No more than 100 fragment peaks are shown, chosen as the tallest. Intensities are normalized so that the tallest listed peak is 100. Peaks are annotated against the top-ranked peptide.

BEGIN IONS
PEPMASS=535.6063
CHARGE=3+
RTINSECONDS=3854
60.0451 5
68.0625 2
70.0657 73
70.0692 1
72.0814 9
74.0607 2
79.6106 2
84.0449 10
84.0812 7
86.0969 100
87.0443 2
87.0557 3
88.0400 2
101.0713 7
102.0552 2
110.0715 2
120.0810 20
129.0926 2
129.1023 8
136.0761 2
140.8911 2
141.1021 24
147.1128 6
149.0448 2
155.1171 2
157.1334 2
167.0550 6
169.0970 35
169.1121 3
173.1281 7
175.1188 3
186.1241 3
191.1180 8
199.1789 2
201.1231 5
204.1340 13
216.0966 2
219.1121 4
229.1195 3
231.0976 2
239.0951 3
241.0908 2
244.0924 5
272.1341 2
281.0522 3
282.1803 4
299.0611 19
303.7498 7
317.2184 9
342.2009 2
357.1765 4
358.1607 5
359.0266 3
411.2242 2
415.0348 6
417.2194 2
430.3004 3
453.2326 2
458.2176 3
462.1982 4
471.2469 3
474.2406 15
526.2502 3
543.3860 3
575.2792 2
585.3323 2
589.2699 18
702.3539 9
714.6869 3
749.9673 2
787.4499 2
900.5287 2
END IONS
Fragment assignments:
175.1188 → y1
417.2194 → y3
474.2406 → y4
589.2699 → y5
702.3539 → y6
219.1121 → b2
462.1982 → b4
575.2792 → b5
272.1341 → y2-17
191.1180 → a2
342.2009 → internal LLD
357.1765 → internal NEL
60.0451 → Imm-S
84.0449 → Imm-E-18
86.0969 → Imm-L/I
87.0557 → Imm-N
88.0400 → Imm-D
101.0713 → Imm-Q
102.0552 → Imm-E
120.0810 → Imm-F
Likeliest peptide: AFNELQSLLDGQNR (prob. 0.99)
Modifications: none
Molecular formula: C68H109N21O24
Calculated mass: 1603.7954 Da
Precursor mass error: +1.0 ppm
Bond coverage: 8 of 13
Measured neutral mass: 1603.797 Da

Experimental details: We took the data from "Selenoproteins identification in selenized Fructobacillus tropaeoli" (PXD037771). The sample derives from Fructobacillus tropaeoli. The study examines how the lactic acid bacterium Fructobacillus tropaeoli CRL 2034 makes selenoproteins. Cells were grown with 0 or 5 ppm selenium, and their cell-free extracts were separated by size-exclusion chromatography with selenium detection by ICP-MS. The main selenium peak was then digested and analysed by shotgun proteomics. Conditions of this sample: strain: CRL 2034; material: cell-free extract; medium: MRSf; time: 24 h growth; extract: size-exclusion chromatography selenium peak fraction, trypsin digest. Cleavage enzyme: trypsin. MS/MS on Q Exactive HF, fragmentation by HCD.